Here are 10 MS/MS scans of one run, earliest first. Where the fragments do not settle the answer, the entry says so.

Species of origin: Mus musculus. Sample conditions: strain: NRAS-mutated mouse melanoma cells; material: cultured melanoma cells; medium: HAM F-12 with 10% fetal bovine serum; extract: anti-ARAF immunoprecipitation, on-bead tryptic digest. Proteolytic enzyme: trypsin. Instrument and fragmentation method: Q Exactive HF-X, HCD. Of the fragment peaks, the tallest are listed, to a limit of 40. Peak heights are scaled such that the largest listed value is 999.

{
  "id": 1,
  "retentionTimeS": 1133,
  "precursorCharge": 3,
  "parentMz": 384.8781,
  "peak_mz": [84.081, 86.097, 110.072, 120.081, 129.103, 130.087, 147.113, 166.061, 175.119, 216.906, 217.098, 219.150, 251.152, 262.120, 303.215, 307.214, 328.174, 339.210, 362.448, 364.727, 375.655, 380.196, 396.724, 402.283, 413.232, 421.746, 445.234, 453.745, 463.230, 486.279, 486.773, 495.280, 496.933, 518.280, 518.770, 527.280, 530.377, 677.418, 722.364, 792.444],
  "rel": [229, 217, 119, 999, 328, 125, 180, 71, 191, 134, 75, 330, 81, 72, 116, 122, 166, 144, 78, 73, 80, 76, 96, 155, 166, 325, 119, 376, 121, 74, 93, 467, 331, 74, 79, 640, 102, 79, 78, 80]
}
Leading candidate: VFNDM[Oxidation]KVRK (99%)
Assignments: 84.08 -> imm(K-NH3) | 120.08 -> imm(F) | 129.10 -> y1-H2O | 130.09 -> y1-NH3 | 147.11 -> y1 | 219.15 -> a2 | 262.12 -> int(FN) | 303.22 -> y2 | 307.21 -> y5-CH4SO(2+) | 339.21 -> y5(2+) | 364.73 -> y6-CH4SO(2+) | 396.72 -> y6(2+) | 402.28 -> y3 | 421.75 -> y7-CH4SO(2+) | 445.23 -> y7-NH3(2+) | 453.75 -> y7(2+) | 495.28 -> y8-CH4SO(2+) | 518.28 -> y8-H2O(2+) | 518.77 -> y8-NH3(2+) | 527.28 -> y8(2+) | 530.38 -> y4 | 677.42 -> y5 | 792.44 -> y6

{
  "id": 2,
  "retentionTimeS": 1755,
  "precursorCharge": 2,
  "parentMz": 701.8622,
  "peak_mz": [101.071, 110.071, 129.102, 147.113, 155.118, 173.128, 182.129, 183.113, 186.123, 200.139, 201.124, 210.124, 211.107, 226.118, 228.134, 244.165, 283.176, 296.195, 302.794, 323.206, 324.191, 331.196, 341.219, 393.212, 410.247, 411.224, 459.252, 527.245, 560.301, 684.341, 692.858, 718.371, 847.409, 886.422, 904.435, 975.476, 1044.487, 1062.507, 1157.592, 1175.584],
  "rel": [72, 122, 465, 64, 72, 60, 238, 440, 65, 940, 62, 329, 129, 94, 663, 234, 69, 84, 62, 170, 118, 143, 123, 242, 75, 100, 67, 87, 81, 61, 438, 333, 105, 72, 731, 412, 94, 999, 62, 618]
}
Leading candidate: QVISAGEGTTQSPK (99%)
Assignments: 101.07 -> a1 | 129.10 -> y1-H2O | 147.11 -> y1 | 173.13 -> int(IS-CO) | 183.11 -> int(IS-H2O) | 200.14 -> a2 | 201.12 -> int(IS) | 210.12 -> b2-H2O | 211.11 -> b2-NH3 | 228.13 -> b2 | 244.17 -> y2 | 323.21 -> b3-H2O | 324.19 -> b3-NH3 | 331.20 -> y3 | 341.22 -> b3 | 411.22 -> b4-NH3 | 459.25 -> y4 | 560.30 -> y5 | 692.86 -> p-H2O(2+) | 718.37 -> y7 | 847.41 -> y8 | 886.42 -> y9-H2O | 904.44 -> y9 | 975.48 -> y10 | 1044.49 -> y11-H2O | 1062.51 -> y11 | 1157.59 -> y12-H2O | 1175.58 -> y12

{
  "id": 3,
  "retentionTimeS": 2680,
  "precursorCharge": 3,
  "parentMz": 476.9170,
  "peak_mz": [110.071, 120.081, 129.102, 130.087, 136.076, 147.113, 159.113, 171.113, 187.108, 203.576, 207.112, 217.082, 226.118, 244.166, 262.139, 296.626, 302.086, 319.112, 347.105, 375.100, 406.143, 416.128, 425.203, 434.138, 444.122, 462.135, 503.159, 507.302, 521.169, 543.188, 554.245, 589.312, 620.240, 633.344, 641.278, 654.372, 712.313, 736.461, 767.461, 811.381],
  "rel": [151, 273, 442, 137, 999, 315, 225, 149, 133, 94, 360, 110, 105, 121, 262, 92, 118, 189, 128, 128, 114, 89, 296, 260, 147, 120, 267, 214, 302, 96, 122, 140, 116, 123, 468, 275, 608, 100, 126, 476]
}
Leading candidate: YAQNGQLFGRFK (90%)
Assignments: 120.08 -> imm(F) | 129.10 -> y1-H2O | 130.09 -> y1-NH3 | 136.08 -> imm(Y) | 147.11 -> y1 | 207.11 -> a2 | 507.30 -> y4 | 589.31 -> y10-NH3(2+) | 633.34 -> y11(2+) | 654.37 -> y5 | 767.46 -> y6

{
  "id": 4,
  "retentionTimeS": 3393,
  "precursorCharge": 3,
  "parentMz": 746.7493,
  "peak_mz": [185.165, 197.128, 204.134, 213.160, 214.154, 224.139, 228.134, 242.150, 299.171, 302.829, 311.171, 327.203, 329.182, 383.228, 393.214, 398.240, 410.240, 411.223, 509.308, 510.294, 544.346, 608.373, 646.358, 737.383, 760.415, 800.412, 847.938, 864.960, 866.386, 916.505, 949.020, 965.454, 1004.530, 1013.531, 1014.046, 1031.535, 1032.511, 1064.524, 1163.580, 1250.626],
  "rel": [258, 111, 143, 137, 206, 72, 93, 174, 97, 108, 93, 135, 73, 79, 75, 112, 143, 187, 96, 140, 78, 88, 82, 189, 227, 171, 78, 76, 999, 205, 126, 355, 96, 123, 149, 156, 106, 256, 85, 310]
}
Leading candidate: VLNALKPEKDVDGVTDINLGK (90%)
Assignments: 185.17 -> a2 | 204.13 -> y2 | 213.16 -> b2 | 299.17 -> int(LNA) | 327.20 -> b3 | 398.24 -> b4 | 544.35 -> y5 | 760.42 -> y7 | 800.41 -> y15(2+) | 847.94 -> b16(2+) | 916.51 -> y9 | 1004.53 -> y19-H2O(2+) | 1013.53 -> y19(2+) | 1031.54 -> y10

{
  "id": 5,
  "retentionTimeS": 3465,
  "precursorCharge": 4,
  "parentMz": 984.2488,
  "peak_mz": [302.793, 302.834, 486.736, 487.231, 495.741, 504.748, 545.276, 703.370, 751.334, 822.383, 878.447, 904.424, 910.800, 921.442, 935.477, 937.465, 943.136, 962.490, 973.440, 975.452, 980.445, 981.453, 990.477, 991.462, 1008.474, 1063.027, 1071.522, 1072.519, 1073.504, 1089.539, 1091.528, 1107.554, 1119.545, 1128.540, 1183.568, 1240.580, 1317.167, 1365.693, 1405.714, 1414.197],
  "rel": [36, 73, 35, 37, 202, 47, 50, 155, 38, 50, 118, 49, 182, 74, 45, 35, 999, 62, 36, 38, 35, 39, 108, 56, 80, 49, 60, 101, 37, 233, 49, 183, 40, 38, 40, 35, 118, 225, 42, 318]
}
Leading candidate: QQHQTQAVSVPPPGLESFSSLAKPRESTAGDGPSTVSR (60%) / something unlisted (40%)
Assignments: 495.74 -> b9-H2O(2+) | 504.75 -> b9(2+) | 545.28 -> b10-H2O(2+) | 703.37 -> y7 | 751.33 -> b6 | 822.38 -> b7 | 878.45 -> y26(3+) | 904.42 -> b8-NH3 | 910.80 -> y27(3+) | 921.44 -> b8 | 943.14 -> y28(3+) | 990.48 -> b9-H2O | 991.46 -> b9-NH3 | 1008.47 -> b9 | 1089.54 -> b10-H2O | 1107.55 -> b10 | 1183.57 -> y23(2+) | 1317.17 -> y26(2+) | 1365.69 -> y27(2+) | 1405.71 -> y28-NH3(2+) | 1414.20 -> y28(2+)

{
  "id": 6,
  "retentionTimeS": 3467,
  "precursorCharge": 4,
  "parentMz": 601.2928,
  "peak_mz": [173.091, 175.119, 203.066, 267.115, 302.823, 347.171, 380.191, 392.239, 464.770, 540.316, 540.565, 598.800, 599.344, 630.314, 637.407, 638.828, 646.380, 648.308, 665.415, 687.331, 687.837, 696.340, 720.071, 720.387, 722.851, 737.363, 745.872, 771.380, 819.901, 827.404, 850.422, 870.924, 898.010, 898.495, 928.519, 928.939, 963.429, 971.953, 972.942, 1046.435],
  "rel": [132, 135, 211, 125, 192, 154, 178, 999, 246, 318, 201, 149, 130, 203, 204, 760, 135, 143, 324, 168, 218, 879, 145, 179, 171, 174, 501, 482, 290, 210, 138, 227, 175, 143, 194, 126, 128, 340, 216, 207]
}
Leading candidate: AAFGISDSYVDGSSFDPQRRAR (90%)
Assignments: 175.12 -> y1 | 203.07 -> int(SD) | 347.17 -> b4 | 392.24 -> y6(2+) | 630.31 -> y11-NH3(2+) | 638.83 -> y11(2+) | 648.31 -> y17(3+) | 687.33 -> y12-H2O(2+) | 687.84 -> y12-H2O(2+) iso1 | 696.34 -> y12(2+) | 737.36 -> y13-NH3(2+) | 745.87 -> y13(2+) | 827.40 -> y14(2+) | 870.92 -> y15(2+) | 898.50 -> y7 | 963.43 -> y17-NH3(2+) | 971.95 -> y17(2+)

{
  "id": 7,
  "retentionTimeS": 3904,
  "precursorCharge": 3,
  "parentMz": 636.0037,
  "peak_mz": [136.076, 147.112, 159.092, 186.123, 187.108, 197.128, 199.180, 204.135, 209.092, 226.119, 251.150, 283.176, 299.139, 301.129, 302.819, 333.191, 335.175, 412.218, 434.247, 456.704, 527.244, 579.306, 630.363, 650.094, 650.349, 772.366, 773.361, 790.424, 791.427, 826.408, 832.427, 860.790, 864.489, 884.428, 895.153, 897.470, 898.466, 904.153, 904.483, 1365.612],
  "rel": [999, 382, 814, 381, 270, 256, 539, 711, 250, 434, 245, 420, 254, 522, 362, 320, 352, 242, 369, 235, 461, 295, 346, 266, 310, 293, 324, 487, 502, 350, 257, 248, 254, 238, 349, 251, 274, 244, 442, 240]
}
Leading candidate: QSRHEYQLGFTLIWK (60%) / something unlisted (40%)
Assignments: 136.08 -> imm(Y) | 147.11 -> y1 | 159.09 -> imm(W) | 333.19 -> y2 | 456.70 -> b7-NH3(2+) | 864.49 -> y7

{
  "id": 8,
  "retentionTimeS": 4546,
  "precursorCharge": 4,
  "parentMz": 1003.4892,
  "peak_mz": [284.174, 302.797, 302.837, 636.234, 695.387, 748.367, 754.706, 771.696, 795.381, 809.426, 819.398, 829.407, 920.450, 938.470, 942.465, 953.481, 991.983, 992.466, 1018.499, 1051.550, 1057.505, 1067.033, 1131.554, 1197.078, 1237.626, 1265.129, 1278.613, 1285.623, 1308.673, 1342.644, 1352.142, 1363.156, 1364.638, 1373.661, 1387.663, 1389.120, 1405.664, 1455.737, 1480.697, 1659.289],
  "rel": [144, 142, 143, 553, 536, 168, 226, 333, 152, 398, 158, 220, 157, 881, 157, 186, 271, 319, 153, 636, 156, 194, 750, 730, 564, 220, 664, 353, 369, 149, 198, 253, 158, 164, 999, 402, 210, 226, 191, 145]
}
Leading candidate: SSGPPTTIPRSRSGVSSSYVEEMYFAWLENPQSVHK (90%)
Assignments: 284.17 -> y2 | 695.39 -> y6 | 754.71 -> b22(3+) | 809.43 -> y7 | 920.45 -> y8-H2O | 938.47 -> y8 | 1051.55 -> y9 | 1067.03 -> b21(2+) | 1131.55 -> b22(2+) | 1197.08 -> b23(2+) | 1237.63 -> y10 | 1278.61 -> b24(2+) | 1308.67 -> y11 | 1352.14 -> b25(2+) | 1387.66 -> b26(2+) | 1455.74 -> y12 | 1480.70 -> b27(2+)

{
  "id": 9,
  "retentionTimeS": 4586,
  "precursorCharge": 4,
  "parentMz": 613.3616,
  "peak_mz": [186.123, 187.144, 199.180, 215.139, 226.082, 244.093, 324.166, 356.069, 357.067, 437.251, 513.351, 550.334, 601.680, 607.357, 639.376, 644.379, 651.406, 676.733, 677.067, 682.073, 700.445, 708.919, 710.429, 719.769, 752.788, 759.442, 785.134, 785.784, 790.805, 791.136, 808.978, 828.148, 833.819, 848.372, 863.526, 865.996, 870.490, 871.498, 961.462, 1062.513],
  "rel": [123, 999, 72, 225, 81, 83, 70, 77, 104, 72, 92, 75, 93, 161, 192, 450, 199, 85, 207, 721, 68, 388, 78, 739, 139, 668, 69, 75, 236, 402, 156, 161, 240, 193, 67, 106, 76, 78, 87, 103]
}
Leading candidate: VSHLLGINVTDFTRGILTPRIK (90%)
Assignments: 324.17 -> b3 | 437.25 -> b4 | 513.35 -> y4 | 550.33 -> b5 | 607.36 -> b6 | 651.41 -> y11(2+) | 708.92 -> y12(2+) | 759.44 -> y13(2+) | 808.98 -> y14(2+) | 866.00 -> y15(2+)

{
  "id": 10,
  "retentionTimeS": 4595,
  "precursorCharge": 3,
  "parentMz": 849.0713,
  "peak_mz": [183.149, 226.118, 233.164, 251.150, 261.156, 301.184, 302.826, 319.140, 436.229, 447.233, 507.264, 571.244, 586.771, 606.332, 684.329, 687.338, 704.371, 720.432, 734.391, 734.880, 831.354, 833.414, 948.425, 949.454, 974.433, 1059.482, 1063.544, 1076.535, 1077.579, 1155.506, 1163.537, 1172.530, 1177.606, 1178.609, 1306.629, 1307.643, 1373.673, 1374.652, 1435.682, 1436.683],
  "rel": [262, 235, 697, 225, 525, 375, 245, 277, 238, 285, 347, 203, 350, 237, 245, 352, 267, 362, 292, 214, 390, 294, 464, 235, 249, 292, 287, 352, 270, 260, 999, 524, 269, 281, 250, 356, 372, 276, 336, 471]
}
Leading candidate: AAGQQDLM[Oxidation]INNPLSQDEGSLWNK (90%)
Assignments: 261.16 -> y2 | 447.23 -> y3 | 571.24 -> b6 | 684.33 -> b7 | 687.34 -> y12(2+) | 704.37 -> y6 | 831.35 -> b8 | 833.41 -> y7 | 948.43 -> y8 | 1059.48 -> y9-NH3 | 1155.51 -> b11-NH3 | 1163.54 -> y10 | 1172.53 -> b11 | 1373.67 -> y12